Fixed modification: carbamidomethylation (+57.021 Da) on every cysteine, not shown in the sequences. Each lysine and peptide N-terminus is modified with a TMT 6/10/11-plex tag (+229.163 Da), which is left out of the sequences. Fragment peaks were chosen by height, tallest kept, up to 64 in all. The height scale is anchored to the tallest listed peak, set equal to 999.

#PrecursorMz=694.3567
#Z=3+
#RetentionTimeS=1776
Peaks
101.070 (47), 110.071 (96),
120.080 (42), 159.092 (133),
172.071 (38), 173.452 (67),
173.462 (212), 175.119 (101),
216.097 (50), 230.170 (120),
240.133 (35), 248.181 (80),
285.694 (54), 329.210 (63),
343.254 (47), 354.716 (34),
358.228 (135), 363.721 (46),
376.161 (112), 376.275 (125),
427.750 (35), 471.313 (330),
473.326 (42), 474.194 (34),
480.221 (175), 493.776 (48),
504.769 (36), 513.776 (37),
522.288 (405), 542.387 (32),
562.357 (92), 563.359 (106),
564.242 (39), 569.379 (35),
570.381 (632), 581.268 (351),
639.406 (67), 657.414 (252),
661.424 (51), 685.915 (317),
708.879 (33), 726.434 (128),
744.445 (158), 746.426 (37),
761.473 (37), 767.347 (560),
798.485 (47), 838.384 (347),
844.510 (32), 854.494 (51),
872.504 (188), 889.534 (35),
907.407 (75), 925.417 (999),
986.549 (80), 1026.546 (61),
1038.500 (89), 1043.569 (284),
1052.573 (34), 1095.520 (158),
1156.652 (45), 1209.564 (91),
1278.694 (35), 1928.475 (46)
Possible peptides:
#1 QIVSSQNGLSAWTSW(diox)R, 90%
Mods: dioxidation on W15
Elemental formula: C88[13C]4H142N25[15N]O29
Precursor error: -2.8 ppm
Matched intensity: 71%
Bond coverage: 14 of 15
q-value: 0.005
Taxon: Homo sapiens
Neutral mass: 2080.048 Da
Order not fixed by the main ion series: S14-W15
What each peak is: imm(Q) at 101.070 | imm(W) at 159.092 | int NG at 172.071 | y1 at 175.119 | int SQ at 216.097 | whole tag at 230.170 | b1 at 358.228 | y2-NH3 at 376.161 | b2 at 471.313 | y3 at 480.221 | a3 at 542.387 | y4-NH3 at 564.242 | b3 at 570.381 | y4 at 581.268 | b4-H2O at 639.406 | b4 at 657.414 | b5-H2O at 726.434 | b5 at 744.445 | y5 at 767.347 | y6 at 838.384 | a6 at 844.510 | b6-H2O at 854.494 | b6 at 872.504 | y7-H2O at 907.407 | y7 at 925.417 | b7 at 986.549 | b8-NH3 at 1026.546 | y8 at 1038.500 | b8 at 1043.569 | y9 at 1095.520 | b9 at 1156.652 | y10 at 1209.564

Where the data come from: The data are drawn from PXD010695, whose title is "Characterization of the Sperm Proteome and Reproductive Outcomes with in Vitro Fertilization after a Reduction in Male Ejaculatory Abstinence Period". Sample from Homo sapiens. The protein sample was treated with trypsin for digestion. MS2 spectra: HCD, acquired on Orbitrap Fusion.